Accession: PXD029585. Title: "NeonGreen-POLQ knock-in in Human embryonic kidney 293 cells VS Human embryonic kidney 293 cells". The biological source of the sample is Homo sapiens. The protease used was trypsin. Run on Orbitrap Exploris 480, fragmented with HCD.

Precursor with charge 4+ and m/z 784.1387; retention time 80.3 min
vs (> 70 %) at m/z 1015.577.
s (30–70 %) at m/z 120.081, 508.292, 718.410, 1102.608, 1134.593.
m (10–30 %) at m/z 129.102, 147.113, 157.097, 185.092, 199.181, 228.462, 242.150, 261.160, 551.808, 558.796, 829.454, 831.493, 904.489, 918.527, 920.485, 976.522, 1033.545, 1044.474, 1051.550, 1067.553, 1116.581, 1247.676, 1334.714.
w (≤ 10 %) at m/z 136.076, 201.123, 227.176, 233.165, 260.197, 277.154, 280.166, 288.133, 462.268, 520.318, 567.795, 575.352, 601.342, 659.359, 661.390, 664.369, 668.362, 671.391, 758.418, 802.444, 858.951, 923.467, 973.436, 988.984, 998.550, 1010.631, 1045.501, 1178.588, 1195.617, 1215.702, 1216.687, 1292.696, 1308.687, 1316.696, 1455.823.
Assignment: KDSVDGELEALMENGEGLSDKNQVLSLSR
Certainty: very likely
PTMs: none | Error: +0.4 ppm | Bonds covered: 7 of 28 | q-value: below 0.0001 | Organism: Homo sapiens | Order not fixed by the main ion series: K1-E9, N14-V24, S26-R29
Peak assignments:
| m/z | ion |
|---|---|
| 462.268 | y4 |
| 575.352 | y5 |
| 858.951 | y16++ |
| 923.467 | y17++ |
| 988.984 | y18++ |
| 973.436 | b9 |
| 1044.474 | b10 |
| 671.391 | y12-H2O++ |
Looks chimeric with: KPAFNLSAFGTLSPSLGNSSILK (3+, m/z 783.77): y1 147.113, y2 260.197, y6 661.390, y7 718.410, b7 758.418, b8 829.454, y8 831.493, y9 918.527, b9 976.522, y10 1015.577, b10 1033.545, y11 1102.608, b11 1134.593, b12 1247.676, b13 1334.714